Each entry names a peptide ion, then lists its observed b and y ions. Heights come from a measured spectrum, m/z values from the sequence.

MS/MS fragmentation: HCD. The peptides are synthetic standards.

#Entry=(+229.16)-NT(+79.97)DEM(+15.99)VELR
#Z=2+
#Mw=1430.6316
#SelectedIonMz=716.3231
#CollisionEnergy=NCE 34
pk 175.119 46 [y1]
pk 288.203 100 [y2]
pk 344.213 21 [b1]
pk 417.246 8 [y3]
pk 516.314 7 [y4]
pk 525.227 16 [b2]
pk 640.254 23 [b3]
pk 769.297 11 [b4]
pk 792.392 13 [y6]
pk 907.419 17 [y7]
pk 916.332 7 [b5]
pk 1015.401 2 [b6]
pk 1144.443 6 [b7]
pk 1257.527 4 [b8]

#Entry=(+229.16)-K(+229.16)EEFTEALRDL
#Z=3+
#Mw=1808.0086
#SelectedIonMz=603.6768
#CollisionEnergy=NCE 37
pk 132.102 9 [y1]
pk 247.129 10 [y2]
pk 294.218 13 [b1²⁺]
pk 358.739 39 [b2²⁺]
pk 403.230 5 [y3]
pk 423.260 59 [b3²⁺]
pk 496.794 19 [b4²⁺]
pk 516.314 4 [y4]
pk 547.318 27 [b5²⁺]
pk 587.351 30 [y5]
pk 611.840 100 [b6²⁺]
pk 647.358 75 [b7²⁺]
pk 703.900 19 [b8²⁺]
pk 716.394 8 [y6]
pk 817.441 17 [y7]
pk 964.510 15 [y8]
pk 1093.552 11 [y9]
pk 1222.595 7 [y10]

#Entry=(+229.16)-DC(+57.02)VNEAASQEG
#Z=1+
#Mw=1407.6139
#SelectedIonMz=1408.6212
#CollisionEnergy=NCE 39
pk 345.197 75 [b1]
pk 505.228 100 [b2]
pk 604.296 40 [b3]
pk 718.339 78 [b4]
pk 847.382 97 [b5]
pk 918.419 47 [b6]
pk 989.456 18 [b7]
pk 1076.488 6 [b8]
pk 1333.589 2 [b10]

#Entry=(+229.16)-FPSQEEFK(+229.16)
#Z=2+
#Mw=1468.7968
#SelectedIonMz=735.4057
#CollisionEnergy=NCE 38
pk 376.276 48 [y1]
pk 377.239 100 [b1]
pk 474.291 4 [b2]
pk 523.344 39 [y2]
pk 547.290 3 [y7²⁺]
pk 561.323 8 [b3]
pk 652.387 24 [y3]
pk 689.382 7 [b4]
pk 781.429 17 [y4]
pk 818.425 8 [b5]
pk 909.488 5 [y5]
pk 947.467 8 [b6]
pk 996.520 8 [y6]
pk 1093.573 45 [y7]

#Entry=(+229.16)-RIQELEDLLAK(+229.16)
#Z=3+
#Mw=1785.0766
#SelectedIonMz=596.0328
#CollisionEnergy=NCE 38
pk 193.639 2 [b1²⁺]
pk 314.211 1 [b3²⁺]
pk 376.276 22 [y1]
pk 378.732 13 [b4²⁺]
pk 386.271 1 [b1]
pk 435.274 5 [b5²⁺]
pk 447.313 49 [y2]
pk 499.795 14 [b6²⁺]
pk 557.309 100 [b7²⁺]
pk 560.397 28 [y3]
pk 613.851 24 [b8²⁺]
pk 627.414 1 [b3]
pk 670.393 8 [b9²⁺]
pk 673.481 15 [y4]
pk 705.911 4 [b10²⁺]
pk 756.457 3 [b4]
pk 788.508 8 [y5]
pk 917.551 3 [y6]
pk 998.583 2 [b6]
pk 1030.635 2 [y7]
pk 1113.610 10 [b7]
pk 1226.694 3 [b8]
pk 1339.778 1 [b9]
pk 1410.815 1 [b10]

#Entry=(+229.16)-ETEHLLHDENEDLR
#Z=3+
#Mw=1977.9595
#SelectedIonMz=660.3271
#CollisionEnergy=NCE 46
pk 175.119 34 [y1]
pk 288.203 72 [y2]
pk 359.213 17 [b1]
pk 363.685 26 [b4²⁺]
pk 403.230 4 [y3]
pk 420.227 2 [b5²⁺]
pk 460.260 23 [b2]
pk 532.273 1 [y4]
pk 589.303 100 [b3]
pk 602.812 1 [b8²⁺]
pk 646.315 4 [y5]
pk 726.362 34 [b4]
pk 775.358 9 [y6]
pk 839.446 7 [b5]
pk 890.385 10 [y7]
pk 952.530 2 [b6]
pk 1027.444 4 [y8]
pk 1140.528 2 [y9]

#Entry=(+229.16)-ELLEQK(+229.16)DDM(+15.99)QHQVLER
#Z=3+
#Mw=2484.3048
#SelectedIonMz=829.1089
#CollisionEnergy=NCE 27
pk 175.119 31 [y1]
pk 359.213 15 [b1]
pk 585.381 8 [b3]
pk 600.374 8 [b6²⁺]
pk 657.887 46 [b7²⁺]
pk 714.424 15 [b4]
pk 715.401 100 [b8²⁺]
pk 781.432 8 [y6]
pk 822.422 8 [y11²⁺]
pk 852.948 8 [b10²⁺]
pk 886.452 15 [y12²⁺]
pk 921.477 8 [b11²⁺]
pk 985.506 8 [b12²⁺]
pk 1035.041 8 [b13²⁺]
pk 1056.526 23 [y8]
pk 1064.057 15 [y15²⁺]
pk 1156.104 23 [b15²⁺]
pk 1171.552 15 [y9]